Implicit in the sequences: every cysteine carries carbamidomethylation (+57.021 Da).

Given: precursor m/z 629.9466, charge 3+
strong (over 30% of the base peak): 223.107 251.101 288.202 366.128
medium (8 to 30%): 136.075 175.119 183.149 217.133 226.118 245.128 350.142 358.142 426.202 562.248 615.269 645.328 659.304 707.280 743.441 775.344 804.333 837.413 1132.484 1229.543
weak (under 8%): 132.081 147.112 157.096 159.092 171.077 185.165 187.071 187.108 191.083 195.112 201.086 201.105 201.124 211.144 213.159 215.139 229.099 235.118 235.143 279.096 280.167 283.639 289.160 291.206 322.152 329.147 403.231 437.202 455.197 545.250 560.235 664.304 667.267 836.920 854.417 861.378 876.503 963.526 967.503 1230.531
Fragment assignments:
mz,ion
329.147,y2 +FY
426.202,y3 +P
775.344,y6 +PDH
1132.484,y9 +PME
1229.543,y10 +P
615.269,y10++
251.101,b2 +SY
366.128,b3 +D
562.248,b5 +VP
659.304,b6 +P
545.250,y4-H2O
223.107,a2
195.112,internal PP
201.105,internal PM-CO
217.133,internal PF-CO
229.099,internal PM
235.118,internal HP
245.128,internal PF
279.096,internal YD
358.142,internal PME
455.197,internal PPME
707.280,internal PMEPDH
136.075,Y immonium
Match: SYDVPPPPMEPDHPFY, secure
Modified residues: none; Calculated mass: 1886.8185 Da; Bond coverage: 8 of 15; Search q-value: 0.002; Specificity: one end was not made by the enzyme; Order not fixed by the main ion series: S1-Y2, V4-P5, P8-E10, P11-H13, F15-Y16

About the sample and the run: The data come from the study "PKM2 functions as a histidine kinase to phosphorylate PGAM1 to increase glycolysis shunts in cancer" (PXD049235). Organism of origin: Homo sapiens. The study asks how PGAM1 activity is upregulated in tumour cells and shows that PKM2 acts as a histidine kinase that phosphorylates PGAM1 at H11, which requires prior Src-mediated Y119 phosphorylation. Sample conditions: strain: A549; material: cells; extract: PGAM1 immunoprecipitate, in-gel digest. Protease for the digest: trypsin. Measured on Q Exactive HF (HCD).